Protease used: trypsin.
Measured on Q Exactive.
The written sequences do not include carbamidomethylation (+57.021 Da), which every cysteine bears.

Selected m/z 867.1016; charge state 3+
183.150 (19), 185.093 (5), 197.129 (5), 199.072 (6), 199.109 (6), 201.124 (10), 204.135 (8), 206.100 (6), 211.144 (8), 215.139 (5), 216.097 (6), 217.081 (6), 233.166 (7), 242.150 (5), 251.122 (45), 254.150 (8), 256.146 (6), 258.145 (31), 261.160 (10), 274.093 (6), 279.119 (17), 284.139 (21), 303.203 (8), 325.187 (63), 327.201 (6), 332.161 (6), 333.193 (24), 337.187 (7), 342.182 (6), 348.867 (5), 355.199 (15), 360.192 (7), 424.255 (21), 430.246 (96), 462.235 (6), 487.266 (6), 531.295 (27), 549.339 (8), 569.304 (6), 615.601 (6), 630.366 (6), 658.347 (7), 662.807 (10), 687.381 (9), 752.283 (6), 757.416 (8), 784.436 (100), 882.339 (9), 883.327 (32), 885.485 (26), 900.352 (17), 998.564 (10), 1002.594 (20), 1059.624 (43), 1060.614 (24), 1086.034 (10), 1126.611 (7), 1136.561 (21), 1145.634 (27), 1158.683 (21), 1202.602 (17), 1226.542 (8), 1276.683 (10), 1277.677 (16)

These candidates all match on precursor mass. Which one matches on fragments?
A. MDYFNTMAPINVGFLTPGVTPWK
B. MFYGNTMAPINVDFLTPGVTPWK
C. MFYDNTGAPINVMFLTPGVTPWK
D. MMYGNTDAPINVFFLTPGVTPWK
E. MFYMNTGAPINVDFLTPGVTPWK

The answer is C.

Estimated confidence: almost certain, 99%
Peak assignments:
mz,ion
333.19,y2
430.25,y3
531.30,y4
630.37,y5
687.38,y6
784.44,y7
885.49,y8
998.56,y9
1145.63,y10
1276.68,y11
279.12,b2
900.35,b8
882.34,b8-H2O
883.33,b8-NH3
251.12,a2
183.15,internal-PI-CO
197.13,internal-LT-H2O
199.11,internal-TP
201.12,internal-VT
211.14,internal-PI
215.14,internal-LT
216.10,internal-NT
233.17,internal-FL-CO
254.15,internal-PGV
256.15,internal-PW-CO
258.15,internal-GVT
261.16,internal-FL
284.14,internal-PW
325.19,internal-PIN
327.20,internal-INV
355.20,internal-TPGV
424.26,internal-PINV